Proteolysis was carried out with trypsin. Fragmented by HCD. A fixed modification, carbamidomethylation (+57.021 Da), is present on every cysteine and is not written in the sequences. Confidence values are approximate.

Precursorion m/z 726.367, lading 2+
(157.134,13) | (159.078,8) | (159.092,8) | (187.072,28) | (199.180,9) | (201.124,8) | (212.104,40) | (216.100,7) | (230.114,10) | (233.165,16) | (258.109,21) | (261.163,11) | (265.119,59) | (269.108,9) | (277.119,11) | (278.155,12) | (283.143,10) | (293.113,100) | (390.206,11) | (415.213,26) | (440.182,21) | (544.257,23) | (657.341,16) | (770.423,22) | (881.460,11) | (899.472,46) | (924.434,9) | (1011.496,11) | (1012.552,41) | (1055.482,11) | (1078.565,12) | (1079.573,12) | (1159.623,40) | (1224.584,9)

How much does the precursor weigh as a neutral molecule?
1450.719 Da. Working: subtract the proton mass 1.00728 from the m/z, then multiply by 2.

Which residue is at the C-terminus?
The residue is lysine (K).

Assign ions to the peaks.
y2 +MK (278.155), y3 +H (415.213), y4 +E (544.257), y5 +I (657.341), y6 +L (770.423), y7 +E (899.472), y8 +I (1012.552), y9 +F (1159.623), b2 +YE (293.113), b3 +F (440.182), y7-H2O (881.460), a2 (265.119), internal HM (269.108), internal EF (277.119), internal EFI (390.206)

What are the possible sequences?
YEFIELIEHMK (prob. 99%)

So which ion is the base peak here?
The peak at m/z 293.113 belongs to b2, i.e. the first 2 residues (YE), charge 1+.

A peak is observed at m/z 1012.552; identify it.
The ion observed at m/z 1012.552 is y8. It represents the last 8 residues (IELIEHMK), charge 1+.